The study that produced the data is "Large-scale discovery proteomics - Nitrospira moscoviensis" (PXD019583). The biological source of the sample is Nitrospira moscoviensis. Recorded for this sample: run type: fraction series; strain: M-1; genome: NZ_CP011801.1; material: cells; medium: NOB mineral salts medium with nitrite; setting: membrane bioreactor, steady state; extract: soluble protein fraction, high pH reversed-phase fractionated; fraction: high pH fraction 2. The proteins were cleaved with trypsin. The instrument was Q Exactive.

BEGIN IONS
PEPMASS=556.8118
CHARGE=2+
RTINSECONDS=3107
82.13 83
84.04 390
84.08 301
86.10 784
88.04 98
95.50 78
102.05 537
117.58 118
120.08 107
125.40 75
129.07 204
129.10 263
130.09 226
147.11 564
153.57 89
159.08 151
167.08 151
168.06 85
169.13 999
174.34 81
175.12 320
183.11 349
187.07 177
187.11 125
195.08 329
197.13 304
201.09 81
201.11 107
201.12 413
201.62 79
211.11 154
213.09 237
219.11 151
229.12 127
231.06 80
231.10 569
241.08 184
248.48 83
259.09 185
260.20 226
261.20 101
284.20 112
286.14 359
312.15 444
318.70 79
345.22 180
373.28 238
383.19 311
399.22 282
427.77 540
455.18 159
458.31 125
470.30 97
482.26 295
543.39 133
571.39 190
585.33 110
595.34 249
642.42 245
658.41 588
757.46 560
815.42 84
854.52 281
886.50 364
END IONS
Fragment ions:
y1: 147.11
y2: 260.20
y3: 373.28
y5: 543.39
y6: 658.41
y8: 854.52
y8(2+): 427.77
b2: 259.09
y1-H2O: 129.10
y1-NH3: 130.09
b2-H2O: 241.08
a1: 102.05
a2: 231.10
internal AVL: 284.20
internal VDA: 286.14
internal PVD: 312.15
internal PVDA: 383.19
internal DAVL: 399.22
internal PVDAV: 482.26
internal PVDAVL: 595.34
imm(E-H2O): 84.04
imm(K-NH3): 84.08
imm(L/I): 86.10
imm(D): 88.04
Rank 1: EEPVDAVLIK
Confidence: 99%
Other contenders: none in contention
Molecular formula: C50H85N11O17 | Error: -3.1 ppm | Bond coverage: 6 of 9 | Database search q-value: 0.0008 | Protein: Corrinoid adenosyltransferase (yvqK, A0A0K2GBC6) | Species: Nitrospira moscoviensis
Further peaks fit a co-eluting peptide: EVEDALIAVR [z=2] - y1 175.12, b2 229.12, y3 345.22, y4 458.31, y5 571.39, y8 886.50